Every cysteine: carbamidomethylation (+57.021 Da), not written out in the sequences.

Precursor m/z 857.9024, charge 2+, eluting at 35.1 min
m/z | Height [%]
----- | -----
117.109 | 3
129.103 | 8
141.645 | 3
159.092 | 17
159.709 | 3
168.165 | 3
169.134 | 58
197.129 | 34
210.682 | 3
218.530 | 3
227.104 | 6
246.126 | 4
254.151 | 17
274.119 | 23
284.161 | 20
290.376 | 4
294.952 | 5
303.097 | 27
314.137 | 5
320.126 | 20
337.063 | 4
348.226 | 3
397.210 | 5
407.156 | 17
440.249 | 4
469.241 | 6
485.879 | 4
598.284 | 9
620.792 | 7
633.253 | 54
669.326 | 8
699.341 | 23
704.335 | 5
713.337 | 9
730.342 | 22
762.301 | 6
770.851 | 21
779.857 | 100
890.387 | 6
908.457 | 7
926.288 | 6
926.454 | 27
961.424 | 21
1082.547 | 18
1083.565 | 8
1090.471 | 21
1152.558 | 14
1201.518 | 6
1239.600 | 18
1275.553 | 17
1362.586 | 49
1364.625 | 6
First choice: GVPVSGQEAKEPESWD 99%
Chemical formula: C74H111N19O28
Calculated monoisotopic mass: 1713.7846 Da
Explained intensity: 70%
Backbone bonds with an ion: 11 of 15
Observed mass: 1713.790 Da
Assignments:
  129.103 a2
  159.092 imm(W)
  169.134 int(VP-CO)
  197.129 int(VP)
  227.104 int(EP)
  246.126 int(SW-CO)
  254.151 b3
  274.119 int(SW)
  284.161 int(PVS)
  314.137 int(PES)
  320.126 y2
  407.156 y3
  440.249 b5
  469.241 int(PVSGQ)
  598.284 int(PVSGQE)
  633.253 y5
  762.301 y6
  770.851 y14-H2O(2+)
  779.857 y14(2+)
  890.387 y7
  961.424 y8
  1082.547 b11
  1090.471 y9
  1275.553 y11
  1362.586 y12

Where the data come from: Organism: Homo sapiens. The data were collected using HCD fragmentation.